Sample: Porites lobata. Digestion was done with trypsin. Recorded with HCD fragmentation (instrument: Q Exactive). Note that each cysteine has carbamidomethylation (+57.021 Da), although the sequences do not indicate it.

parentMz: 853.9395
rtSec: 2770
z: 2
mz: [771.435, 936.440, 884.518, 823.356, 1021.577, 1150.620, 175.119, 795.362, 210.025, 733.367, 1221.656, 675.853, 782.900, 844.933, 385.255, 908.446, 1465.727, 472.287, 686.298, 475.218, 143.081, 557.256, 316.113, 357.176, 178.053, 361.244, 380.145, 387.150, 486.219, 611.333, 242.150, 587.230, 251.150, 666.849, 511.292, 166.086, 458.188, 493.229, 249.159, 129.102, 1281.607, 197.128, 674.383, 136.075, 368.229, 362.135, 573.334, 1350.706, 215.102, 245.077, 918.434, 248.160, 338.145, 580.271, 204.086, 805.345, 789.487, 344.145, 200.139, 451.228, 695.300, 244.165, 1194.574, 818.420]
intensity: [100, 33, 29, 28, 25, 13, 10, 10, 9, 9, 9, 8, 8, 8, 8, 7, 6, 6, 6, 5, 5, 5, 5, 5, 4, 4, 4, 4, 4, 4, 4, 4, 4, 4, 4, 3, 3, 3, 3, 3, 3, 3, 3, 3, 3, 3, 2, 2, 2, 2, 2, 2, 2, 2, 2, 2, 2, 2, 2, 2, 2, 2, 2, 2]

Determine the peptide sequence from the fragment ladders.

Since the precursor at m/z 853.9395 has charge 2+, its neutral mass is 1705.864 Da.

The y ladder begins at 19.018 (water plus a proton) and is read from the C-terminus:
y1 175.119: +156.101 = R
y3 385.255: +210.136 = a gap that fits L/I + P (order open)
y4 472.287: +87.032 = S
y5 573.334: +101.047 = T
y6 674.383: +101.049 = T
y7 771.435: +97.052 = P
y8 884.518: +113.083 = L/I
y9 1021.577: +137.059 = H
y10 1150.620: +129.043 = E
y11 1221.656: +71.036 = A
y12 1350.706: +129.050 = E
y13 1465.727: +115.021 = D
Taking the last y ion from MH+ leaves 241.14 = a gap that fits L/I + Q (order open)

b ions read from the N-terminal end; the starting point is a proton (1.007):
b2 143.081: +142.074 = tentatively A + A
b3 242.150: +99.069 = V
b4 357.176: +115.026 = D
b5 486.219: +129.043 = E
b6 557.256: +71.037 = A
b7 686.298: +129.042 = E
b8 823.356: +137.058 = H
b9 936.440: +113.084 = L/I

Together the steps give (142.074 Da)VDEAEHLPTTS(210.136 Da)R, with each open stretch written as its mass. L stands for leucine or isoleucine, which have the same mass.

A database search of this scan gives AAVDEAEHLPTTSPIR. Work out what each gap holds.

Gap 142.074 -> AA (142.074)
Gap 210.136 -> PI (210.137)
Total: 1705.864 Da calculated, 1705.864 Da from the precursor.

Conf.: 0.99
Labelled peaks: [(143.081, "b2"), (175.119, "y1"), (215.102, "int(VD)"), (242.150, "b3"), (245.077, "int(DE)"), (251.150, "int(HL)"), (316.113, "int(DEA)"), (338.145, "int(AEH)"), (344.145, "int(VDE)"), (357.176, "b4"), (368.229, "y3-NH3"), (385.255, "y3"), (451.228, "int(AEHL)"), (472.287, "y4"), (486.219, "b5"), (511.292, "y9^2"), (557.256, "b6"), (573.334, "y5"), (611.333, "y11^2"), (666.849, "y12-H2O^2"), (674.383, "y6"), (675.853, "y12^2"), (686.298, "b7"), (733.367, "y13^2"), (771.435, "y7"), (782.900, "y14^2"), (795.362, "a8"), (805.345, "b8-H2O"), (818.420, "y15^2"), (823.356, "b8"), (844.933, "p-H2O^2"), (884.518, "y8"), (908.446, "a9"), (918.434, "b9-H2O"), (936.440, "b9"), (1021.577, "y9"), (1150.620, "y10"), (1221.656, "y11"), (1350.706, "y12"), (1465.727, "y13")]